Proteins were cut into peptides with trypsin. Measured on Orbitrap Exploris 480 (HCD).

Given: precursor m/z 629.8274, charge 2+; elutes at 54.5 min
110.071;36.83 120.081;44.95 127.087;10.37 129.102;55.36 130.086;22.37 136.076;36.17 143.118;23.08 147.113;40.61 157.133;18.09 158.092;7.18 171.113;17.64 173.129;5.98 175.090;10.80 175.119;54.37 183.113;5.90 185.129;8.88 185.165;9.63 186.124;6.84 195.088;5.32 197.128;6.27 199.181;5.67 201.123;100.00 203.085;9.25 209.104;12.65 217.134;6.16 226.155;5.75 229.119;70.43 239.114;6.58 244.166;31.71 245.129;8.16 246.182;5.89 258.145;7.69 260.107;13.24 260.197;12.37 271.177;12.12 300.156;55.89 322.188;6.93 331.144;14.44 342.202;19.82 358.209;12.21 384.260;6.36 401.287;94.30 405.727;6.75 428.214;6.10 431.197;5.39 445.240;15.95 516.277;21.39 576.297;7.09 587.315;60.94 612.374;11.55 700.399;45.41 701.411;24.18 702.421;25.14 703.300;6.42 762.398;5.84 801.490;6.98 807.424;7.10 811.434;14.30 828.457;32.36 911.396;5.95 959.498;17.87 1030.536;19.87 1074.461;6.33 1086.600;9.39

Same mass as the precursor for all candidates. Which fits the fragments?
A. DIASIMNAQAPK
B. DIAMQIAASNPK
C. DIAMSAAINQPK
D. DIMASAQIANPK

It's B: DIAMQIAASNPK.

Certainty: 0.99
Explained peaks: a2 = 201.123; b2 = 229.119; y6 = 587.315; b3 = 300.156; y1-H2O = 129.102; y7 = 700.399; y1 = 147.113; y8 = 828.457; y2 = 244.166; y1-NH3 = 130.086; y5 = 516.277; y10 = 1030.536; int. IA-CO = 157.133; y9 = 959.498; y4 = 445.240; int. AMQ = 331.144; y8-NH3 = 811.434; int. MQ = 260.107; y3 = 358.209; int. AM-CO = 175.090; int. AM = 203.085; int. IA = 185.129; y8-H2O(2+) = 405.727; y4-NH3 = 428.214; y2-H2O = 226.155; b4 = 431.197